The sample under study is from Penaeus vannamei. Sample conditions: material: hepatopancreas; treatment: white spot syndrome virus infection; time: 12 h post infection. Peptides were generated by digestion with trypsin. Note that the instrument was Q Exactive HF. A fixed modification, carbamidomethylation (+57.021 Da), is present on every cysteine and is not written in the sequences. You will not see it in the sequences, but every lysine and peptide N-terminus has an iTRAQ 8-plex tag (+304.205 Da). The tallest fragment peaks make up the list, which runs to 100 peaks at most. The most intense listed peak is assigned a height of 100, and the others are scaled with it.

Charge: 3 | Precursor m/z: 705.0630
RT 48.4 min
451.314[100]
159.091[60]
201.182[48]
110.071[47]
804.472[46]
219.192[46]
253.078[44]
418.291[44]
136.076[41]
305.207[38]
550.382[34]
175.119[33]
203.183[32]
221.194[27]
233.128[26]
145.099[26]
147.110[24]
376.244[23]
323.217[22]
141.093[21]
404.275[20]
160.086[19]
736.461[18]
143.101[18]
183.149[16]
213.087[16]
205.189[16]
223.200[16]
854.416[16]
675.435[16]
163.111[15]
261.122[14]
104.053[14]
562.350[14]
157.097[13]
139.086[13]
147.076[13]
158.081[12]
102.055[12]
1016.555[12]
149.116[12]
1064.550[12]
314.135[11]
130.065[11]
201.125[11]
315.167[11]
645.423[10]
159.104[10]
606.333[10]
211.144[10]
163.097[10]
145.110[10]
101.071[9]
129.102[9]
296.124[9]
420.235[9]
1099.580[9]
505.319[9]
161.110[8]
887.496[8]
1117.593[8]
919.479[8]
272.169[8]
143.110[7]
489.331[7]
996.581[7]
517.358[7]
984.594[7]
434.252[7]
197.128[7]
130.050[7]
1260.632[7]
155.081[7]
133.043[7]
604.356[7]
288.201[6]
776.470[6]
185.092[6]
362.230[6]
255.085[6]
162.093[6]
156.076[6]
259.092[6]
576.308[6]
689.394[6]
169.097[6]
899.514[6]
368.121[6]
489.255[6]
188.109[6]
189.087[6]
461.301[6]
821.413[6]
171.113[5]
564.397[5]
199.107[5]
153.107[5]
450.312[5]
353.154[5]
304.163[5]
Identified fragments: 102.055 is imm. E, 136.076 is imm. Y, 159.091 is imm. W, 296.124 is PDT-H2O internal, 314.135 is PDT internal, 418.291 is b1+, 451.314 is y1+, 505.319 is b2+, 550.382 is y2+, 562.350 is b3+, 675.435 is b4+, 736.461 is y3+, 804.472 is b5+, 899.514 is y4+, 996.581 is y5+, 1016.555 is b7+, 1099.580 is b8-H2O+, 1117.593 is b8+
Plausible peptides:
- ISGLEPDTPYWVK: 0.99
Modified residues: only the fixed ones; Elemental formula: C85[13C]14H153N21[15N]2O27; Calculated mass: 2112.1717 Da; Backbone bonds with an ion: 11 of 12; Source protein: Uncharacterized protein (C7M84_022236, A0A3R7MJS8); Position in protein: 691-703